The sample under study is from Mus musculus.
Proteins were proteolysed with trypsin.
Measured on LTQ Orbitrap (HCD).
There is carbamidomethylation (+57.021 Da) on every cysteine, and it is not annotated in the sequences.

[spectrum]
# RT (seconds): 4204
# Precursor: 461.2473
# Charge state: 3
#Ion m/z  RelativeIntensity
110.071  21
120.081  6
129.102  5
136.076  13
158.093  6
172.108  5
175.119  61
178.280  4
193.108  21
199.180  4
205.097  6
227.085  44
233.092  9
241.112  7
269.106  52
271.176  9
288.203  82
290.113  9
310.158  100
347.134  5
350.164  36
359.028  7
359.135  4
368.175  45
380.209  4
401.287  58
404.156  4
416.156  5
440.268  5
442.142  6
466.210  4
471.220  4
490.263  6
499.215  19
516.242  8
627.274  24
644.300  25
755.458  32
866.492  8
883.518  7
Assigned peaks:
y2 288.203
y1 175.119
y3 401.287
b2 269.106
b3 368.175
b3-18 350.164
y4 755.458
b5 627.274
H immonium 110.071
b4 499.215
y2-17 271.176
y5-17 866.492
a2 241.112
y5 883.518
y1-17 158.093
a4 471.220
Putative peptide: HMVMQK[Biotin]LLR (90%)
PTMs: biotinylation on K6 | Elemental formula: C60H104N18O13S3 | Theoretical neutral mass: 1380.7192 Da | Precursor error: +0.6 ppm | Explained intensity: 60% | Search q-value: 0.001 | Organism: Mus musculus | Neutral mass: 1380.720 Da